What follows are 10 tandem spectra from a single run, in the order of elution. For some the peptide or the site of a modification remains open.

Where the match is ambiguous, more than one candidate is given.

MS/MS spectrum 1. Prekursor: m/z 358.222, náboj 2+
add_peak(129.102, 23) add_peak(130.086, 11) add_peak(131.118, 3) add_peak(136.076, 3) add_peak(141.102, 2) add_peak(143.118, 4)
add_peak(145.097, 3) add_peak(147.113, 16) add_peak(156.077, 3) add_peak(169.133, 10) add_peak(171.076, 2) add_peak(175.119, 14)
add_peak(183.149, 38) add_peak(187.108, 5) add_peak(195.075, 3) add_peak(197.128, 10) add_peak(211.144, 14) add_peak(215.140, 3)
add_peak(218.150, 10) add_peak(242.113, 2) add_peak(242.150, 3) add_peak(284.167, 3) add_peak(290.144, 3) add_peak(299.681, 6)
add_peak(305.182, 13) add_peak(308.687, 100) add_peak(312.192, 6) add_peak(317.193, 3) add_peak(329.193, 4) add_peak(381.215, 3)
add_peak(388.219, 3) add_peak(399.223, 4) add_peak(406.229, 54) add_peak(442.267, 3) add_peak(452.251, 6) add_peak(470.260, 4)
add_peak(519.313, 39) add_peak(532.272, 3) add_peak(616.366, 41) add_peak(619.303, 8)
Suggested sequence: VPITSAK - confident, 99%
Modifications: none | Calculated mass: 714.4276 Da | Cleavages seen: 6 of 6 | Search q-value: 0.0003
Annotated peaks: 147.113 y1, 218.150 y2, 305.182 y3, 406.229 y4, 519.313 y5, 616.366 y6, 308.687 y6^2+, 197.128 b2, 129.102 y1-H2O, 130.086 y1-NH3, 388.219 y4-H2O, 299.681 y6-H2O^2+, 169.133 a2, 183.149 internal-PI-CO, 211.144 internal-PI, 215.140 internal-IT, 312.192 internal-PIT, 399.223 internal-PITS, 470.260 internal-PITSA

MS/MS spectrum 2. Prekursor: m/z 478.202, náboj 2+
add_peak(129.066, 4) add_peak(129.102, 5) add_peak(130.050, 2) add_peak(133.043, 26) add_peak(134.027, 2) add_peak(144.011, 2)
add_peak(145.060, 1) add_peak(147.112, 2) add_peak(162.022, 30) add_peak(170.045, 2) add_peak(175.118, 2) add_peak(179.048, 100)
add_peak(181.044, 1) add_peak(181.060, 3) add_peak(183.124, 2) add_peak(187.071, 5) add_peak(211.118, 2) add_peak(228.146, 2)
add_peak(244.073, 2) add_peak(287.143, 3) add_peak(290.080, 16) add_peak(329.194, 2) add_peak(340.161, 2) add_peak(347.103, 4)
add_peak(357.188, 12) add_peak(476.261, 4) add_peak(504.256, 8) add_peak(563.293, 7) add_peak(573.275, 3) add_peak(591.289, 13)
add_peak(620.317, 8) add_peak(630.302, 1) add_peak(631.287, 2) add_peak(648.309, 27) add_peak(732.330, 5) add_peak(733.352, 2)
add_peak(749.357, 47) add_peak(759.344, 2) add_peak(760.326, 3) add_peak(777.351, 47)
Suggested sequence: RAEFSGEC(+57.02) - confident, 99%
Modifications: carbamidomethylation on C8 | Calculated mass: 954.3865 Da | Cleavages seen: 6 of 7 | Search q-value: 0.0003
Annotated peaks: 179.048 y1, 228.146 b2, 357.188 b3, 504.256 b4, 591.289 b5, 648.309 b6, 777.351 b7, 290.080 y2-H2O, 347.103 y3-H2O, 211.118 b2-NH3, 340.161 b3-NH3, 573.275 b5-H2O, 287.143 b5-H2O^2+, 630.302 b6-H2O, 631.287 b6-NH3, 759.344 b7-H2O, 760.326 b7-NH3, 329.194 a3, 476.261 a4, 563.293 a5, 620.317 a6, 749.357 a7, 145.060 internal-SG, 187.071 internal-GE, 133.043 immonium C(cam)

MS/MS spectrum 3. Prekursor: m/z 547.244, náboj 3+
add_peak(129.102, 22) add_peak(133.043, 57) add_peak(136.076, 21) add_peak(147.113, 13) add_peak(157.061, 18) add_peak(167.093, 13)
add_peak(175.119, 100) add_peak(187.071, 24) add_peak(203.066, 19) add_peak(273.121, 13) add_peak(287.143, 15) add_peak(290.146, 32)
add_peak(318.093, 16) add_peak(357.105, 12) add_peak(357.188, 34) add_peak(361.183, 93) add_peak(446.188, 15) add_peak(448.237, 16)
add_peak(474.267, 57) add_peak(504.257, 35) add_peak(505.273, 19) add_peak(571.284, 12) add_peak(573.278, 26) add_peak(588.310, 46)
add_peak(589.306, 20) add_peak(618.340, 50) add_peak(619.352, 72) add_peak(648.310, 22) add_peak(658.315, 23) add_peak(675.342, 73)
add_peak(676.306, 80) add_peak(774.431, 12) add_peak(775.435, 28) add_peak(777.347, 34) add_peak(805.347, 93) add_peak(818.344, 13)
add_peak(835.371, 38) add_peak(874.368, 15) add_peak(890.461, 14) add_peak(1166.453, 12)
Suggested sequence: RAEFS(+27.99)GEC(+57.02)SNLADR - possible, 60%
Annotated peaks: 175.119 y1, 290.146 y2, 361.183 y3, 474.267 y4, 588.310 y5, 675.342 y6, 835.371 y7, 357.188 b3, 504.257 b4, 676.306 b6, 805.347 b7, 1166.453 b10, 273.121 y2-NH3, 571.284 y5-NH3, 658.315 y6-NH3, 818.344 y7-NH3, 648.310 a6, 777.347 a7, 187.071 internal-GE, 133.043 immonium C(cam)

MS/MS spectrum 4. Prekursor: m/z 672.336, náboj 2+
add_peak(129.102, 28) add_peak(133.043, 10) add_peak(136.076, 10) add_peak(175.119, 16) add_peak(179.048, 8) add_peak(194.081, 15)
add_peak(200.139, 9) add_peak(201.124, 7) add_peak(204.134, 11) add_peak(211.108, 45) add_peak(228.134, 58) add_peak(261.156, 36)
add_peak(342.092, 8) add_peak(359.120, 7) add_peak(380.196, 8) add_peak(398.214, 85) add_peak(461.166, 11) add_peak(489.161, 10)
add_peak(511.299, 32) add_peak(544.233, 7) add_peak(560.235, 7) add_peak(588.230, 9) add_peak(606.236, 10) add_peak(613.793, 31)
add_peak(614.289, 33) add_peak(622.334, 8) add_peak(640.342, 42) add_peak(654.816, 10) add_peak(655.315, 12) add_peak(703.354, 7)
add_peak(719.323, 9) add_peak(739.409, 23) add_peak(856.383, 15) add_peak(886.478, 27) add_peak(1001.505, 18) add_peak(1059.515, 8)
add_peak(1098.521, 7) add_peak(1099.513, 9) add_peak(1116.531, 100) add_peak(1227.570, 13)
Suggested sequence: unidentified

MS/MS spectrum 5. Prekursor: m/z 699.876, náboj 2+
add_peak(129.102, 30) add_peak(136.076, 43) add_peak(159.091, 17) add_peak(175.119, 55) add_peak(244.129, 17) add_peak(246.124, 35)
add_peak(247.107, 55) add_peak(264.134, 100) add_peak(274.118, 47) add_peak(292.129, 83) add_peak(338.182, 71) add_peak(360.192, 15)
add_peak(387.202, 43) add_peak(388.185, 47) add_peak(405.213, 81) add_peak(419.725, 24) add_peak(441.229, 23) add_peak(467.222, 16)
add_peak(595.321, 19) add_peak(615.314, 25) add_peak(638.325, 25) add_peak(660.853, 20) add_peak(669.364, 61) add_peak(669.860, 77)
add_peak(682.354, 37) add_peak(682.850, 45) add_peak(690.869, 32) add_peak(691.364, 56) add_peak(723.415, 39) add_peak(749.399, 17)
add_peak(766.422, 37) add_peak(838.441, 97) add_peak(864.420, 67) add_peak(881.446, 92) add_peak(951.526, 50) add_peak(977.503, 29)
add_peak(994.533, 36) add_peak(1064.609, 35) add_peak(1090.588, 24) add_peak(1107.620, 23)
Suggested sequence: QYLLDK(+43.01)KEYR - likely, 65%; QYLLDKK(+43.01)EYR - unlikely, 20%
Annotated peaks for the first candidate: 175.119 y1, 338.182 y2, 467.222 y3, 595.321 y4, 766.422 y5, 881.446 y6, 441.229 y6^2+, 994.533 y7, 1107.620 y8, 292.129 b2, 405.213 b3, 749.399 y5-NH3, 864.420 y6-NH3, 977.503 y7-NH3, 1090.588 y8-NH3, 274.118 b2-H2O, 387.202 b3-H2O, 388.185 b3-NH3, 615.314 b5-H2O, 264.134 a2, 690.869 precursor-H2O^2+, 691.364 precursor-NH3^2+, 136.076 immonium Y

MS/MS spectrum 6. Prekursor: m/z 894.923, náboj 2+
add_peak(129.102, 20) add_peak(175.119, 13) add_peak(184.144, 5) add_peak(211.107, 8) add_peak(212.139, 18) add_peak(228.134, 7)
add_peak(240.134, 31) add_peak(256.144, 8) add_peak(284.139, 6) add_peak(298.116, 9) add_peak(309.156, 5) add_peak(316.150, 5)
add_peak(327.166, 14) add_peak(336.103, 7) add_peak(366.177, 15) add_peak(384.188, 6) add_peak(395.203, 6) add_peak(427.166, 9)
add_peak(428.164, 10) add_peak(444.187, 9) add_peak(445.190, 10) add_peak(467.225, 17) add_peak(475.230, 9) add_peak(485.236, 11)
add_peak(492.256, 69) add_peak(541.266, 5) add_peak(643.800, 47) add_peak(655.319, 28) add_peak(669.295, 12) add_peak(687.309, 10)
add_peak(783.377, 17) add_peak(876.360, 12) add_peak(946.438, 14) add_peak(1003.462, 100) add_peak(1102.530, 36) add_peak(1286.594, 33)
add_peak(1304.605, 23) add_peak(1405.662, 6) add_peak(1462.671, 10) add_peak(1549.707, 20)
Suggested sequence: VQS(+27.99)GTWVGYQYPGYR - possible, 55%; VQSGT(+27.99)WVGYQYPGYR - unlikely, 30%
Annotated peaks for the first candidate: 175.119 y1, 395.203 y3, 492.256 y4, 655.319 y5, 783.377 y6, 946.438 y7, 1003.462 y8, 1102.530 y9, 228.134 b2, 687.309 b6, 475.230 y4-NH3, 211.107 b2-NH3, 669.295 b6-H2O

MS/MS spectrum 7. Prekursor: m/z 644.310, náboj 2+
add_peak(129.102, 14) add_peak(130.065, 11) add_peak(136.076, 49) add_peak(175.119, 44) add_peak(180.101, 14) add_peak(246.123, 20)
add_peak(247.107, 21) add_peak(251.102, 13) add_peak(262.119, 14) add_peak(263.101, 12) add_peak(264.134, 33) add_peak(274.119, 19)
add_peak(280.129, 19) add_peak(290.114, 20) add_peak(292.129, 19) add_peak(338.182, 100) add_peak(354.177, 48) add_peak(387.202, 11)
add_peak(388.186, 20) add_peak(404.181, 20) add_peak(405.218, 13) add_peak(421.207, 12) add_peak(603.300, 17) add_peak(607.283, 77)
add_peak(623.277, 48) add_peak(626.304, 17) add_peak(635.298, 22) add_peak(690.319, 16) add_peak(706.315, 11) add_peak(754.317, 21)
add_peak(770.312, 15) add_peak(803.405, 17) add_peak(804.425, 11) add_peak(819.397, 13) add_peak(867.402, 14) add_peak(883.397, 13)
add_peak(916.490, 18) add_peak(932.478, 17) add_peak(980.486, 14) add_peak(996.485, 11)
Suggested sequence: QYLLM(+31.99)PGDYR - probable, 90%
Modifications: dioxidation on M5 | Calculated mass: 1286.5965 Da | Cleavages seen: 6 of 9 | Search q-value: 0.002
Annotated peaks: 175.119 y1, 338.182 y2, 607.283 y5, 770.312 y6, 883.397 y7, 996.485 y8, 292.129 b2, 274.119 b2-H2O, 387.202 b3-H2O, 388.186 b3-NH3, 264.134 a2, 635.298 precursor-H2O^2+, 136.076 immonium Y

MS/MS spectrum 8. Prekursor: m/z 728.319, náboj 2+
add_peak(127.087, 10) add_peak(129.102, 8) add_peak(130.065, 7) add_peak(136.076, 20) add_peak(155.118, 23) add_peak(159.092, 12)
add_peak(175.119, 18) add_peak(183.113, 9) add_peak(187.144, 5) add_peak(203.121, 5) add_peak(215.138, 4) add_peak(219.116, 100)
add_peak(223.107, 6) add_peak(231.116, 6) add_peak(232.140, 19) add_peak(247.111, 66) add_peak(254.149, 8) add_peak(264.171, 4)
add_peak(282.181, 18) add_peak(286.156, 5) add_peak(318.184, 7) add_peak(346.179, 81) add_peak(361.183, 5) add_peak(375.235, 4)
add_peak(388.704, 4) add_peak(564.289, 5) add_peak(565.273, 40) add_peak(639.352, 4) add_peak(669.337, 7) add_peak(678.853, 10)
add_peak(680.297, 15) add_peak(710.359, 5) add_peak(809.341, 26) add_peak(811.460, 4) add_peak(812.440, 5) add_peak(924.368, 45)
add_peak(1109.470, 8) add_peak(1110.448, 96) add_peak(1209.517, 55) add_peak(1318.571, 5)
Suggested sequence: M(+15.99)VVWDEDGFQ(+0.98)GR - confident, 99%
Modifications: oxidation on M1 and deamidation on Q10 | Calculated mass: 1454.6136 Da | Cleavages seen: 9 of 11 | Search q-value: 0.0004
Annotated peaks: 175.119 y1, 232.140 y2, 361.183 y3, 565.273 y5, 680.297 y6, 809.341 y7, 924.368 y8, 1110.448 y9, 1209.517 y10, 247.111 b2, 346.179 b3, 183.113 b2-CH4SO, 282.181 b3-CH4SO, 219.116 a2, 318.184 a3, 286.156 internal-VW, 159.092 immonium W

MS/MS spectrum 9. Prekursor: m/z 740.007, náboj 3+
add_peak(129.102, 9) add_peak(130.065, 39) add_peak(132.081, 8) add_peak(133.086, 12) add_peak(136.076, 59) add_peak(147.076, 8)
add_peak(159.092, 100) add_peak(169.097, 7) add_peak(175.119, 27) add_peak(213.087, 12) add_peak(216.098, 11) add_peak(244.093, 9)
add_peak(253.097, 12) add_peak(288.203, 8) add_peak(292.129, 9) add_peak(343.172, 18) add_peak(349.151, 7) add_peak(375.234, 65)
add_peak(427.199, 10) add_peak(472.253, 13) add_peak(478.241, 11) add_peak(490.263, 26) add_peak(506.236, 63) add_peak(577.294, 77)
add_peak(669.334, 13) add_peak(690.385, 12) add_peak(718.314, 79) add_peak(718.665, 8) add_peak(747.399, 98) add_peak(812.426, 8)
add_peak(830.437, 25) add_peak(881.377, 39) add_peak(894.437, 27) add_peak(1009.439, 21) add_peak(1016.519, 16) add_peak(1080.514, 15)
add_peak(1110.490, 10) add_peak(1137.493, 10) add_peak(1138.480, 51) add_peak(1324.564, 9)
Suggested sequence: RGEYPDYQQ(+0.98)WM(+15.99)GLSDSIR - likely, 80%; RGEYPDYQQWM(+15.99)GLSDSIR with an M+1 precursor - unlikely, 20%
Annotated peaks for the first candidate: 175.119 y1, 288.203 y2, 375.234 y3, 490.263 y4, 577.294 y5, 690.385 y6, 747.399 y7, 894.437 y8, 1080.514 y9, 343.172 b3, 506.236 b4, 718.314 b6, 881.377 b7, 1009.439 b8, 1138.480 b9, 1324.564 b10, 472.253 y4-H2O, 830.437 y8-CH4SO, 1016.519 y9-CH4SO, 478.241 a4, 1110.490 a9, 718.665 precursor-CH4SO^3+, 213.087 internal-PD, 292.129 internal-YQ, 136.076 immonium Y, 159.092 immonium W

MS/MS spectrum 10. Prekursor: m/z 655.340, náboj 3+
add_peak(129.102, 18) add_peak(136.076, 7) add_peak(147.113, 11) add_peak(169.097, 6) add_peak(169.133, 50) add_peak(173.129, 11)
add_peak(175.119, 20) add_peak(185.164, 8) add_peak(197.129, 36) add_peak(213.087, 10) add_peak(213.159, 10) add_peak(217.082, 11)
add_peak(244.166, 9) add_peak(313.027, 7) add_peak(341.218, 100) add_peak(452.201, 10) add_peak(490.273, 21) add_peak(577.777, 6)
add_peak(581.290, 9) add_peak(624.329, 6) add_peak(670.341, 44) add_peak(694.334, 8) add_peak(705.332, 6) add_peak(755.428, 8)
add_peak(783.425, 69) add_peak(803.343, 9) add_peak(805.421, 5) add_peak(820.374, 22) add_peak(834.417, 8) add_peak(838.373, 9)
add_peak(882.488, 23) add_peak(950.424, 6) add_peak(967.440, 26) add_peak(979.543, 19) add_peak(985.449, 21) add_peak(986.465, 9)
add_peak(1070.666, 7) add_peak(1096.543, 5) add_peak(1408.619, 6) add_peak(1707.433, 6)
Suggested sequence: QWHLEGSFPVLAT(+27.99)EPPK - probable, 85%
Modifications: formylation on T13 | Calculated mass: 1962.9840 Da | Cleavages seen: 10 of 16 | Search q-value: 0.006
Annotated peaks: 147.113 y1, 244.166 y2, 341.218 y3, 670.341 y6, 783.425 y7, 882.488 y8, 979.543 y9, 490.273 y9^2+, 452.201 b3, 694.334 b5, 838.373 b7, 985.449 b8, 129.102 y1-H2O, 581.290 y5-H2O, 820.374 b7-H2O, 967.440 b8-H2O, 169.133 internal-PV-CO, 185.164 internal-VL-CO, 197.129 internal-PV, 213.159 internal-VL

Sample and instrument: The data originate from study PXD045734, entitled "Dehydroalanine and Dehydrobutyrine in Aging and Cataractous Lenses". The sample derives from Homo sapiens. Lens regions homogenized and split into water-soluble, urea-soluble and urea-insoluble fractions; reduced, alkylated, trypsin-digested, STAGE-tip cleaned; nanoLC C18 90-min gradient, Q Exactive Plus, data-dependent HCD MS/MS. Sample conditions: material: lens fiber cells; extract: urea-insoluble fraction; lens region: outer nucleus. Digestion enzyme: trypsin. Ion dissociation was performed by HCD.